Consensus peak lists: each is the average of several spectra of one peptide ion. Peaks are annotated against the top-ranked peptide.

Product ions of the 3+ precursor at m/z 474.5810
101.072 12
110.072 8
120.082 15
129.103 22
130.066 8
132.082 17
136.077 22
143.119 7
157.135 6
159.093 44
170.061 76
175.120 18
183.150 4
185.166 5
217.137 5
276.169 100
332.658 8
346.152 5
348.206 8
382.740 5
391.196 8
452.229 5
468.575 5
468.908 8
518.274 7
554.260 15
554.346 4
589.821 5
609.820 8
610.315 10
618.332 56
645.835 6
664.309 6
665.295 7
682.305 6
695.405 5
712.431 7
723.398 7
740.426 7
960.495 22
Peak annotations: [(101.072, "Q immonium"), (136.077, "Y immonium"), (159.093, "W immonium"), (175.120, "y1"), (276.169, "y2"), (332.658, "y5-H2O²⁺"), (391.196, "y3"), (468.908, "precursor-NH3³⁺"), (554.260, "y4"), (589.821, "y10²⁺"), (609.820, "y11-NH3²⁺"), (610.315, "b6-NH3"), (618.332, "y11²⁺"), (664.309, "y5-H2O"), (665.295, "y5-NH3"), (712.431, "a7"), (723.398, "b7-NH3"), (740.426, "b7")]
Match: WGLRGGIQYDTR
Estimated confidence: 0.99
Chemical formula: C63H96N20O18
Intensity explained: 58%
Bond coverage: 7 of 11
Organism: Escherichia coli
Residues the ladder does not order: L3-I7

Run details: The origin of the sample is Escherichia coli. The fragmentation method was HCD.